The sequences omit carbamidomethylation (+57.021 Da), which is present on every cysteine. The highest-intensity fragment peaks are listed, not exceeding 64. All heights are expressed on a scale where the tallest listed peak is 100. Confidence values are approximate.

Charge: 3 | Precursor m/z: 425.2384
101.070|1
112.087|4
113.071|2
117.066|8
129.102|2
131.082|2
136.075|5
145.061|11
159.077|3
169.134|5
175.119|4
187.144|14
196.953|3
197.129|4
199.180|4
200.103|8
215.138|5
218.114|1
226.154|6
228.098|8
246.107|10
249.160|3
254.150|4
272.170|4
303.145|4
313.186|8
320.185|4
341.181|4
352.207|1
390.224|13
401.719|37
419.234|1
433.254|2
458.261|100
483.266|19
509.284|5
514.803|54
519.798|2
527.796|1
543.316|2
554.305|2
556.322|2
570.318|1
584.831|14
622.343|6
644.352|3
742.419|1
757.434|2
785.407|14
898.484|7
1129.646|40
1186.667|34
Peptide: SGTLLYRPNPR
P(correct): 0.99
Mods: none | Calculated monoisotopic mass: 1272.6939 Da | Share of listed intensity explained: 84% | Backbone bonds with an ion: 9 of 10 | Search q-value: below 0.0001 | From protein: arginyltransferase (SMACR_12593, A0A8S8ZGI7) | Protein's organism: Sordaria macrospora
Marked peaks:
101.070|1 ?
112.087|4 R-NH3 immonium
113.071|2 ?
117.066|8 a2
129.102|2 ?
131.082|2 internal GT-CO
136.075|5 Y immonium
145.061|11 b2
159.077|3 internal GT
169.134|5 ?
175.119|4 y1
187.144|14 internal TL-CO
196.953|3 ?
197.129|4 internal TL-H2O
199.180|4 ?
200.103|8 ?
215.138|5 internal TL
218.114|1 a3
226.154|6 ?
228.098|8 b3-H2O
246.107|10 b3
249.160|3 ?
254.150|4 ?
272.170|4 y2
303.145|4 ?
313.186|8 ?
320.185|4 y5^2+
341.181|4 b4-H2O
352.207|1 ?
390.224|13 ?
401.719|37 y6^2+
419.234|1 prec-H2O^3+
433.254|2 internal LYR
458.261|100 y7^2+
483.266|19 y4
509.284|5 ?
514.803|54 y8^2+
519.798|2 ?
527.796|1 ?
543.316|2 ?
554.305|2 ?
556.322|2 y9-H2O^2+
570.318|1 ?
584.831|14 y10-H2O^2+
622.343|6 y5-NH3
644.352|3 ?
742.419|1 ?
757.434|2 ?
785.407|14 y6-NH3
898.484|7 y7-NH3
1129.646|40 y9
1186.667|34 y10

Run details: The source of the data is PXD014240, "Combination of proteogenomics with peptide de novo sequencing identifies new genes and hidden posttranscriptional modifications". The sample material stems from Sordaria macrospora. Sample conditions: strain: R19027 (wild type); genotype: wild type; genome: PRJNA391581; material: mycelium; time: 7 days; medium: BMM liquid medium; method: trypsin digestion, pH 8. The protease here was trypsin.